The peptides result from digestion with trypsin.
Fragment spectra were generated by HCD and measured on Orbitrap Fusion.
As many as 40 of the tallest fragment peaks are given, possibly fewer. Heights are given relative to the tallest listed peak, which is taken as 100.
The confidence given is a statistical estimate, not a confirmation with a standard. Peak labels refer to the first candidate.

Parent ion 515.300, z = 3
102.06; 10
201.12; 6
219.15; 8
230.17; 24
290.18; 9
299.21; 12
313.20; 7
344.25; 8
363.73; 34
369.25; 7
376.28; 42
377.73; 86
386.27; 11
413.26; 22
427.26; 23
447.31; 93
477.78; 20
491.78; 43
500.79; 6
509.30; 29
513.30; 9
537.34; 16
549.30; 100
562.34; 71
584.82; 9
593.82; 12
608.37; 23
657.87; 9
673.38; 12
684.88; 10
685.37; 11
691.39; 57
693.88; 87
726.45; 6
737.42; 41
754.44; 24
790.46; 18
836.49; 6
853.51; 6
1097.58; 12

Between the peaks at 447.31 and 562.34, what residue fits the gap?
Gap of 115.03 observed, consistent with residue mass 115.03 for aspartate (D).

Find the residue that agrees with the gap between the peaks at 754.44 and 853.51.
Observed 99.07, residue mass 99.07, matched to valine (V).

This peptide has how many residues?
10 amino acid residues.

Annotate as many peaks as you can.
549.30 = b8^2+; 447.31 = y2; 377.73 = b5^2+; 562.34 = y3; 691.39 = y4; 491.78 = b7^2+; 376.28 = y1; 737.42 = b5-NH3; 509.30 = precursor-H2O^3+; 754.44 = b5; 230.17 = whole tag; 608.37 = b4-NH3; 427.26 = b6^2+; 790.46 = y5; 537.34 = b3-NH3; 1097.58 = b8; 673.38 = y4-H2O; 386.27 = b1; 102.06 = Imm-E; 584.82 = b9^2+; 313.20 = b4^2+; 726.45 = a5; 836.49 = b6-NH3; 853.51 = b6

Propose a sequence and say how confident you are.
{"[+229.1629]-RPAAEVEDAK[+229.1629]": 0.99}

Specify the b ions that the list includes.
b1, b4, b5, b6, b7, b8 and b9.